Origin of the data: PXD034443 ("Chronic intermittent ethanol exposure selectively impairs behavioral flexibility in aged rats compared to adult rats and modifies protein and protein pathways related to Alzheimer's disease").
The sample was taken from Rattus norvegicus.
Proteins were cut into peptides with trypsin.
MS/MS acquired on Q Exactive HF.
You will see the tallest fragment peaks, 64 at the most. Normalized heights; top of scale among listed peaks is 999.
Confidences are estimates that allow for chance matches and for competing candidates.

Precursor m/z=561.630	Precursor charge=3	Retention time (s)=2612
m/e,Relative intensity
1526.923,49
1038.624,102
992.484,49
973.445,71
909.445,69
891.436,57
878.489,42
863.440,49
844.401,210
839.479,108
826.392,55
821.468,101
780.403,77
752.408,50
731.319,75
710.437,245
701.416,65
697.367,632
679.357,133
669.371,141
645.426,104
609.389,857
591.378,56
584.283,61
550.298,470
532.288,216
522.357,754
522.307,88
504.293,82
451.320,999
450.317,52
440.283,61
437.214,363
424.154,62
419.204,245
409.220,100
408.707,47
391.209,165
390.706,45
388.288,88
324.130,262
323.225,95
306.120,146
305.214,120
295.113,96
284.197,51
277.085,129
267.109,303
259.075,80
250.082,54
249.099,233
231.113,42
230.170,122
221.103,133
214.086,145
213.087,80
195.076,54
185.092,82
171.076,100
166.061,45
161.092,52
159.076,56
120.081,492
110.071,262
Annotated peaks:
- y1, 451.320
- y2, 522.357
- y3, 609.389
- y4, 710.437
- y5, 839.479
- b2, 267.109
- b3, 324.130
- b4, 437.214
- b5, 550.298
- b6, 697.367
- b7, 844.401
- b8, 973.445
- y3-H2O, 591.378
- y5-H2O, 821.468
- b2-H2O, 249.099
- b3-H2O, 306.120
- b4-H2O, 419.204
- b5-H2O, 532.288
- b6-H2O, 679.357
- b7-CH4SO, 780.403
- b7-H2O, 826.392
- b8-CH4SO, 909.445
- a4, 409.220
- a5, 522.307
- a6, 669.371
- int. SA, 159.076
- int. M(ox)E-H2O, 259.075
- int. M(ox)E, 277.085
- int. GLI, 284.197
- int. FM(ox), 295.113
- int. FM(ox)E, 424.154
- imm(H), 110.071
- imm(F), 120.081
- whole tag, 305.214
Likeliest peptide: EHGLIFM(ox)ETSAK(tmtpro) [confident, 99%]
PTMs: oxidation on M7 and a TMTpro tag on K12
Formula: C68[13C]7H120N16[15N]2O23S
Calculated mass: 1681.8670 Da
Bond coverage: 10 of 11
Precursor neutral mass: 1681.868 Da